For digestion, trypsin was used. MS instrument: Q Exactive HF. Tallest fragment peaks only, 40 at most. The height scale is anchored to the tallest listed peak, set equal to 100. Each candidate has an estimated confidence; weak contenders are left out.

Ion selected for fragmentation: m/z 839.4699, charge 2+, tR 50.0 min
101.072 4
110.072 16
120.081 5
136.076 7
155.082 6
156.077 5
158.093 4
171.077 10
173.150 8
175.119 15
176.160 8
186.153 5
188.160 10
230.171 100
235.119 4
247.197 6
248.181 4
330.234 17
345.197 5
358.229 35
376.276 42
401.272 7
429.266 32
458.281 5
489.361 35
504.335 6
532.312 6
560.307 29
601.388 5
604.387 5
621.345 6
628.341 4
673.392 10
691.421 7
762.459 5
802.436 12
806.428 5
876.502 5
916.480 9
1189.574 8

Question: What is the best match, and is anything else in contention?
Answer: (+229.16)-QAMLENASDIK(+229.16)
Match probability: 0.99
Lower-ranked matches: none in contention

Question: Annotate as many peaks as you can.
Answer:
* 376.276 = y1
* 489.361 = y2
* 604.387 = y3
* 691.421 = y4
* 762.459 = y5
* 876.502 = y6
* 358.229 = b1
* 429.266 = b2
* 560.307 = b3
* 673.392 = b4
* 802.436 = b5
* 916.480 = b6
* 1189.574 = b9
* 330.234 = a1
* 401.272 = a2
* 532.312 = a3
* 101.072 = imm(Q)
* 230.171 = intact tag

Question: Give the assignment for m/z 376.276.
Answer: m/z 376.276 is due to y1, that is, the last residue (K), charge 1+.